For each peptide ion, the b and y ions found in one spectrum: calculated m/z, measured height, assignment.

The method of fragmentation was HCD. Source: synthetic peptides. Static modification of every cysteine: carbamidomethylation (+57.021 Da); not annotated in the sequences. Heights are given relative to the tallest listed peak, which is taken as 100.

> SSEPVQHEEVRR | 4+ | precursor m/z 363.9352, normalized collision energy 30
575.310 | 100 "y9++"
526.783 | 83 "y8++"
477.249 | 75 "y7++"
413.220 | 62 "y6++"
383.876 | 41 "y9+++"
215.648 | 29 "y3++"
175.119 | 28 "y1"
344.690 | 18 "y5++"
175.071 | 15 "b2"
280.169 | 9 "y4++"
430.288 | 6 "y3"
559.331 | 6 "y4"
688.374 | 6 "y5"
351.525 | 3 "y8+++"
825.433 | 3 "y6"
275.816 | 2 "y6+++"
401.167 | 1 "b4"

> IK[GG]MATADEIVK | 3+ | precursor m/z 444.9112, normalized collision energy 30
603.335 | 100 "y5"
674.372 | 80 "y6"
246.181 | 48 "y2"
147.113 | 45 "y1"
775.420 | 39 "y7"
488.308 | 35 "y4"
558.307 | 27 "b4"
359.265 | 24 "y3"
487.270 | 19 "b3"
356.229 | 18 "b2"
659.354 | 18 "b5"
846.457 | 17 "y8"
977.497 | 5 "y9"
330.181 | 4 "b5++"
730.392 | 4 "b6"
845.419 | 4 "b7"
974.461 | 4 "b8"
244.138 | 3 "b3++"
302.171 | 3 "y5++"
337.690 | 3 "y6++"
610.321 | 3 "y10++"

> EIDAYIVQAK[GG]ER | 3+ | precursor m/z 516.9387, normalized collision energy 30
745.395 | 100 "y5"
617.337 | 85 "y4"
844.464 | 77 "y6"
546.299 | 31 "y3"
422.735 | 23 "y6++"
592.261 | 19 "b5"
957.548 | 16 "y7"
304.162 | 14 "y2"
560.809 | 12 "y8++"
479.277 | 11 "y7++"
175.119 | 9 "y1"
373.201 | 8 "y5++"
429.198 | 8 "b4"
705.345 | 7 "b6"
243.134 | 6 "b2"
309.172 | 6 "y4++"
358.161 | 3 "b3"
653.841 | 3 "y10++"
273.653 | 2 "y3++"
596.328 | 2 "y9++"
1120.611 | 2 "y8"

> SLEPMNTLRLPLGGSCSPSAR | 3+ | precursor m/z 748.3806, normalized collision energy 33
957.488 | 100 "y18++"
843.441 | 45 "y16++"
201.123 | 41 "b2"
908.961 | 27 "y17++"
878.378 | 23 "y9"
786.420 | 18 "y15++"
1022.009 | 17 "y19++"
1088.515 | 17 "y11"
175.119 | 11 "y1"
430.241 | 11 "y4"
517.273 | 11 "y5"
735.896 | 10 "y14++"
679.354 | 8 "y13++"
677.304 | 7 "y6"
821.357 | 7 "y8"
991.463 | 6 "y10"
330.166 | 5 "b3"
1201.599 | 5 "y12"
544.761 | 4 "y11++"
764.336 | 4 "y7"
333.188 | 2 "y3"
601.303 | 2 "y12++"
1042.535 | 2 "b9"
246.156 | 1 "y2"
339.155 | 1 "y6++"
1155.619 | 1 "b10"

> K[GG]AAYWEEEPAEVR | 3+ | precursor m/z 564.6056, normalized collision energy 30
571.320 | 100 "y5"
286.164 | 40 "y5++"
734.362 | 22 "b5"
863.405 | 20 "b6"
829.405 | 19 "y7"
700.362 | 18 "y6"
548.283 | 16 "b4"
274.187 | 14 "y2"
474.267 | 13 "y4"
992.447 | 13 "b7"
385.219 | 7 "b3"
175.119 | 6 "y1"
403.230 | 6 "y3"
367.685 | 4 "b5++"
958.448 | 4 "y8"
1121.490 | 4 "b8"
432.206 | 3 "b6++"
314.182 | 2 "b2"
496.727 | 2 "b7++"

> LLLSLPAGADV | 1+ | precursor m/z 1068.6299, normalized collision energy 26
529.262 | 100 "y6"
427.292 | 9 "b4"
642.346 | 9 "y7"
540.376 | 6 "b5"
729.378 | 3 "y8"
842.462 | 3 "y9"
227.175 | 2 "b2"
340.259 | 2 "b3"
836.524 | 2 "b9"
951.551 | 2 "b10"
708.465 | 1 "b7"

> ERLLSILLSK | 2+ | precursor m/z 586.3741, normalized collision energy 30
825.519 | 100 "b7"
234.145 | 86 "y2"
938.603 | 81 "b8"
712.435 | 47 "b6"
521.853 | 42 "y9++"
147.113 | 36 "y1"
1025.635 | 36 "b9"
347.229 | 30 "y3"
413.263 | 13 "b7++"
460.313 | 12 "y4"
886.597 | 9 "y8"
599.351 | 8 "b5"
513.321 | 6 "b9++"
660.429 | 6 "y6"
286.151 | 5 "b2"
356.721 | 5 "b6++"
469.805 | 5 "b8++"
512.319 | 2 "b4"
773.513 | 2 "y7"

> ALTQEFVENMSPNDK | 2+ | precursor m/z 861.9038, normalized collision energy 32
473.235 | 100 "y4"
560.267 | 48 "y5"
934.393 | 48 "y8"
1180.530 | 47 "y10"
1033.462 | 37 "y9"
1309.573 | 30 "y11"
185.128 | 28 "b2"
805.351 | 28 "y7"
691.308 | 14 "y6"
376.183 | 11 "y3"
543.277 | 11 "b5"
262.140 | 10 "y2"
286.176 | 9 "b3"
1437.631 | 7 "y12"
147.113 | 6 "y1"
1538.679 | 6 "y13"
690.346 | 5 "b6"
414.235 | 3 "b4"
789.414 | 3 "b7"
719.319 | 2 "y12++"
1032.500 | 1 "b9"

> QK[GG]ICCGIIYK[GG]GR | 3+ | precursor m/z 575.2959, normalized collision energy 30
750.426 | 100 "y5"
637.342 | 97 "y4"
474.278 | 28 "y3"
861.371 | 17 "b6"
375.716 | 13 "y5++"
974.455 | 12 "b7"
232.140 | 10 "y2"
319.174 | 10 "y4++"
431.189 | 9 "b6++"
863.510 | 9 "y6"
920.531 | 9 "y7"
484.288 | 4 "b3"
644.318 | 4 "b4"
175.119 | 3 "y1"
1087.539 | 3 "b8"
371.204 | 2 "b2"
487.731 | 2 "b7++"
677.342 | 2 "y10++"
1080.562 | 2 "y8"
804.349 | 1 "b5"

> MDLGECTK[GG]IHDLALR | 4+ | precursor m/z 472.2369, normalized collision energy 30
763.891 | 100 "y12++"
472.324 | 65 "y4"
670.859 | 59 "y10++"
590.844 | 45 "y9++"
724.410 | 39 "y6"
587.351 | 37 "y5"
175.119 | 32 "y1"
540.320 | 29 "y8++"
735.380 | 28 "y11++"
247.075 | 25 "b2"
837.494 | 18 "y7"
419.251 | 17 "y7++"
547.291 | 17 "y13+++"
362.709 | 15 "y6++"
509.596 | 14 "y12+++"
447.575 | 11 "y10+++"
359.240 | 8 "y3"
546.223 | 5 "b5"
360.159 | 4 "b3"

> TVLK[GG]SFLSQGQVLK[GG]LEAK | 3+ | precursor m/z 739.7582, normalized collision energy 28
1009.076 | 100 "y16++"
815.499 | 94 "y6"
201.123 | 89 "b2"
952.534 | 58 "y15++"
914.567 | 57 "y7"
1099.647 | 51 "y9"
702.414 | 50 "y5"
831.465 | 34 "y14++"
460.277 | 33 "y4"
657.872 | 26 "y11++"
218.150 | 25 "y2"
1314.738 | 22 "y11"
147.113 | 21 "y1"
347.193 | 20 "y3"
903.530 | 18 "b7"
790.446 | 17 "b6"
1000.562 | 17 "b16++"
714.414 | 16 "y12++"
314.207 | 15 "b3"
556.345 | 15 "b4"
1042.625 | 13 "y8"
550.327 | 12 "y9++"
614.356 | 11 "y10++"
787.949 | 11 "y13++"
652.354 | 10 "b11++"
457.787 | 8 "y7++"
1227.706 | 8 "y10"
1303.700 | 8 "b11"
701.888 | 7 "b12++"
559.814 | 6 "b9++"

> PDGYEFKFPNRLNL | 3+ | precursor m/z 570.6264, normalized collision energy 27
726.426 | 100 "y6"
806.910 | 50 "y13++"
749.396 | 38 "y12++"
873.494 | 34 "y7"
363.716 | 20 "y6++"
213.087 | 18 "b2"
492.727 | 17 "b8++"
562.214 | 15 "b5"
437.251 | 14 "y7++"
709.283 | 14 "b6"
837.378 | 13 "b7"
132.102 | 11 "y1"
574.832 | 11 "y9++"
629.373 | 7 "y5"
639.354 | 7 "y10++"
270.108 | 6 "b3"
433.172 | 6 "b4"
720.885 | 5 "y11++"
1001.589 | 5 "y8"
501.298 | 4 "y8++"
789.889 | 4 "b13++"
246.145 | 2 "y2"
676.325 | 2 "b11++"
732.867 | 2 "b12++"
984.446 | 2 "b8"

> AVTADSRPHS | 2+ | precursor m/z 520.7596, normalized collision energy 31
870.406 | 100 "y8"
435.707 | 66 "y8++"
171.113 | 49 "b2"
698.322 | 42 "y6"
769.359 | 42 "y7"
583.295 | 34 "y5"
272.160 | 14 "b3"
485.241 | 10 "y9++"
340.162 | 6 "y3"
385.183 | 6 "y7++"
292.151 | 4 "y5++"
468.238 | 4 "b9++"
701.358 | 4 "b7"
496.263 | 3 "y4"

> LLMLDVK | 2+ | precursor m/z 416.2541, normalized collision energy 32
605.333 | 100 "y5"
246.181 | 81 "y2"
718.417 | 37 "y6"
227.175 | 32 "b2"
361.208 | 30 "y3"
147.113 | 27 "y1"
474.292 | 26 "y4"
358.216 | 3 "b3"